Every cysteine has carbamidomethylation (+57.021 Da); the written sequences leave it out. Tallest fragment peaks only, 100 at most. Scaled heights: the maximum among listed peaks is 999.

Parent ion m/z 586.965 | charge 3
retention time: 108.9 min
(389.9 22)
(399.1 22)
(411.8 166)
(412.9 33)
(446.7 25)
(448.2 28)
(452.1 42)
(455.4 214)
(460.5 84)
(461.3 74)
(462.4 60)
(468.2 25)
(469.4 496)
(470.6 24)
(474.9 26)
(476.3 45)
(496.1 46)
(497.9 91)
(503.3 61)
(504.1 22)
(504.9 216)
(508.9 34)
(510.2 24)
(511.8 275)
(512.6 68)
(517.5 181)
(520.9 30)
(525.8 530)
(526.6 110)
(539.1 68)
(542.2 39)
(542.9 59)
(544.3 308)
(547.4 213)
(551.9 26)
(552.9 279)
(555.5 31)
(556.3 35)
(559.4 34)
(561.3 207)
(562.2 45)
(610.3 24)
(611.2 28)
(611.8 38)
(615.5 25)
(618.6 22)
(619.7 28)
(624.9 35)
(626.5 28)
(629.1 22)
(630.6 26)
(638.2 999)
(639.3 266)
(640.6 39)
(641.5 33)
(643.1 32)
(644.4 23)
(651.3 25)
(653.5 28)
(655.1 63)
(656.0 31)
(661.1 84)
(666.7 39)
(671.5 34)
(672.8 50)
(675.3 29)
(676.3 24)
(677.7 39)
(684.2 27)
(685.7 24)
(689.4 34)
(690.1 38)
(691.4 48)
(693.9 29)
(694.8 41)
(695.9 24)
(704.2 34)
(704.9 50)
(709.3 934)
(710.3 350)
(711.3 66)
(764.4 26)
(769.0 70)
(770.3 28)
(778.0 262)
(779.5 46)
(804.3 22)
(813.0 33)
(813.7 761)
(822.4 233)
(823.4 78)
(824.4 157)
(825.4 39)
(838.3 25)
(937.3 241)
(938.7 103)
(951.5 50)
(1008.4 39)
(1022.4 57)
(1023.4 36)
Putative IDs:
  DMHNLVNILAGKTFAD (confidence 0.99)
Modified residues: none
Bonds covered: 9 of 15
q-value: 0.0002
Source protein: ATP-dependent 6-phosphofructokinase (pfk1, O42938)
Protein positions: 927-942
Stretches of unproven order: D1-M2, H3-N4, V6-N7, G11-F14
Peaks accounted for: 411.8 y8^2, 469.4 b8^2, 497.9 b4, 504.9 y14^3, 525.8 b9^2 or y10^2, 561.3 b10^2, 611.2 b5, 638.2 y6, 639.3 y6 isotope, 709.3 y7, 778.0 b14^2, 813.7 b15^2, 822.4 y8 or y15^2, 824.4 b7, 825.4 b7 isotope, 937.3 b8

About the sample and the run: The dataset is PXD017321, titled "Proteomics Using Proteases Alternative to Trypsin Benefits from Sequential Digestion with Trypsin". The sample material stems from Schizosaccharomyces pombe OY26. The sample: strain: oy26; material: whole cell lysate; extract: in-gel digest with AspN. The digesting enzyme was Asp-N. Acquisition: CID on LTQ Orbitrap Elite. Fragment tolerance: 0.5 m/z.